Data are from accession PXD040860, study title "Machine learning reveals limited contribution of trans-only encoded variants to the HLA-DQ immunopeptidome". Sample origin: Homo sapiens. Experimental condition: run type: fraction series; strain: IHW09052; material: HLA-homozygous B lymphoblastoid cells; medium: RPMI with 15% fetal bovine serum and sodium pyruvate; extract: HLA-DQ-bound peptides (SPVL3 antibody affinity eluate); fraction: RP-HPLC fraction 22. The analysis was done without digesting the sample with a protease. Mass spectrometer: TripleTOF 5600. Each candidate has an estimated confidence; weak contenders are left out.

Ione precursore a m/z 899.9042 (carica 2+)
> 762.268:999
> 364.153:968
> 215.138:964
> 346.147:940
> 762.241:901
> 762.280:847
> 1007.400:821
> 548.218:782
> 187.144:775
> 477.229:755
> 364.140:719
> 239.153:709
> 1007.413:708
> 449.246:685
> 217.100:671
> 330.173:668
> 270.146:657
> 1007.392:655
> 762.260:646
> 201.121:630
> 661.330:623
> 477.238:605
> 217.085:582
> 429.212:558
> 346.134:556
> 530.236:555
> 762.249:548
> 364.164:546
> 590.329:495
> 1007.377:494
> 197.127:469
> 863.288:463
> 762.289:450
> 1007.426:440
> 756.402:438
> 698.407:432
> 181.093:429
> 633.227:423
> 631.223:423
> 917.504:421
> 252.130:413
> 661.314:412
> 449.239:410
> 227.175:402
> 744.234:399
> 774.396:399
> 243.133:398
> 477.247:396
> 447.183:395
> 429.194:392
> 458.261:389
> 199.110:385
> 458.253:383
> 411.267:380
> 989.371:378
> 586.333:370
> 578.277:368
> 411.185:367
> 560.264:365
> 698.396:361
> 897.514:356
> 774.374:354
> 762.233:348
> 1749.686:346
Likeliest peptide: FSEIITTPTETCDDIN (90%)
Matched intensity: 15%
Cleavages seen: 4 of 15
Protein: Adhesion G protein-coupled receptor E5 (ADGRE5, P48960)
Species: Homo sapiens
Assigned peaks: 1007.400: y9, 364.153: b3, 477.238: b4, 590.329: b5, 989.371: y9-18, 217.100: b2-18, 346.134: b3-18, 774.396: b7-18, 449.239: a4